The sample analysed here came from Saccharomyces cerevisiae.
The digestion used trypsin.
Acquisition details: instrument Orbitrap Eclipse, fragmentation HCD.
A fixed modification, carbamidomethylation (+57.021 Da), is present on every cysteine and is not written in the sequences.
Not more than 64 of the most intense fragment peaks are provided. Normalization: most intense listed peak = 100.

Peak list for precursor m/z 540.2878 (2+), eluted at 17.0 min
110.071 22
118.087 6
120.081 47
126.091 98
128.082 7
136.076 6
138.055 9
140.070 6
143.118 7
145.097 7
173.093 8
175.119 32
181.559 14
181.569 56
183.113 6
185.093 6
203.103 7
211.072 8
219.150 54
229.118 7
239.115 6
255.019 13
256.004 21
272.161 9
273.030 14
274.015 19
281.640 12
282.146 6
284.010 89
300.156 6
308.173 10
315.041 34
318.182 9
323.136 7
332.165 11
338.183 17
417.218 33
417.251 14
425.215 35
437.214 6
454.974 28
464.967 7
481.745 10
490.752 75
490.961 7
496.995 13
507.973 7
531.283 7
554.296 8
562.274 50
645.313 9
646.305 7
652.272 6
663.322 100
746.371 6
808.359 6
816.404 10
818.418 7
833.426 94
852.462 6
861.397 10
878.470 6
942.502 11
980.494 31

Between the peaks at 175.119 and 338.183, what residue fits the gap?
The gap comes to 163.064. The residue that fits is tyrosine (Y), residue mass 163.063.

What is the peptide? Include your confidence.
VFK[Acetyl]THSYR, probability 99%

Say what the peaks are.
mz,ion
175.119,y1
338.183,y2
425.215,y3
562.274,y4
281.640,y4(2+)
663.322,y5
332.165,y5(2+)
833.426,y6
417.218,y6(2+)
980.494,y7
490.752,y7(2+)
417.251,b3
645.313,y5-18
816.404,y6-17
481.745,y7-18(2+)
219.150,a2
531.283,precursor-18(2+)
239.115,int. TH
272.161,int. K[Acetyl]T
318.182,int. FK[Acetyl]
110.071,Imm-H
120.081,Imm-F
126.091,Imm-K(ac)-17
136.076,Imm-Y
143.118,Imm-K(ac)

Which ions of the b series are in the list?
b3.

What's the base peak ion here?
The ion y5 gives the peak at m/z 663.322; it corresponds to the last 5 residues (THSYR), charge 1+.

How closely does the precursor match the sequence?
Calculation gives m/z 540.2853, hence an error of +4.7 ppm.

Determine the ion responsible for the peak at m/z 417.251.
Peak m/z 417.251 -> b3: the first 3 residues (VFK), charge 1+.